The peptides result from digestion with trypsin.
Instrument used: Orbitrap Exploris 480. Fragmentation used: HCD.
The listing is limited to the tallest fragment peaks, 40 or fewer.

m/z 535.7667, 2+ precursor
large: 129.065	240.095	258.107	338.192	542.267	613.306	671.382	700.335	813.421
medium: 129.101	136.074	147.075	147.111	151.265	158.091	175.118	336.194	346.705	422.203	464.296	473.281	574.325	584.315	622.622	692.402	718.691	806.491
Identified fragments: 175.12: y1+; 542.27: y4+; 613.31: y5+; 700.34: y6+; 813.42: y7+; 258.11: b2+; 158.09: y1-NH3+; 240.10: b2-H2O+; 129.07: AG internal; 136.07: Imm-Y
Ranked matches:
1. EQISAGYFR (0.99)
Modified residues: none; Error: -0.4 ppm; Matched intensity: 57%; Backbone bonds with an ion: 5 of 8; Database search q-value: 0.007